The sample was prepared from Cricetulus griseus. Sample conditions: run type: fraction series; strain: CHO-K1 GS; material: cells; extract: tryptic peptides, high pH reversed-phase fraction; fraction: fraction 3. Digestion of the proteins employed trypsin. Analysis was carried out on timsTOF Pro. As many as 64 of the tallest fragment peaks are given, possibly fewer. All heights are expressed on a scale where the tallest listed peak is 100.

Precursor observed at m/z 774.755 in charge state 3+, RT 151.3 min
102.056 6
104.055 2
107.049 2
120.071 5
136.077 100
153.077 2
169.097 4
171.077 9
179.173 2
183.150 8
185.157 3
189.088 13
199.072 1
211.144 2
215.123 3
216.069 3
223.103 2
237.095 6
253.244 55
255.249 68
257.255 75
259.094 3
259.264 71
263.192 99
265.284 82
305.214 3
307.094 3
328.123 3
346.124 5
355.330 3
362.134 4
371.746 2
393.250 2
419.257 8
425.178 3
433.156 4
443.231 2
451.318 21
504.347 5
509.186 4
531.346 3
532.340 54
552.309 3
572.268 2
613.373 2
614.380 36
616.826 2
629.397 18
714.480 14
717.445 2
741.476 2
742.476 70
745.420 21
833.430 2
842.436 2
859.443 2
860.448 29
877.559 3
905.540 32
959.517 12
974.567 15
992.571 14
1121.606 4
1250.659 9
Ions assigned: imm E (102.056) | imm M (104.055) | imm Y (136.077) | int. LP-CO (183.150) | int. LP (211.144) | int. EE (259.094) | tag ion (305.214) | int. SEE (346.124) | b1 (419.257) | y1 (451.318) | a2 (504.347) | int. YSEE (509.186) | b2 (532.340) | y2 (614.380) | b3 (629.397) | a4 (714.480) | b4 (742.476) | y3 (745.420) | y4-H2O (842.436) | y4 (860.448) | b5 (905.540) | y5 (959.517) | b6-H2O (974.567) | b6 (992.571) | b7 (1121.606) | b8 (1250.659)
Peptide matches:
1. [+304.2071]-NLPIYSEEIVDMYK[+304.2071] | firm
PTMs: a TMTpro tag on the N-terminus and a TMTpro tag on K14
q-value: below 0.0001
Observed mass: 2321.243 Da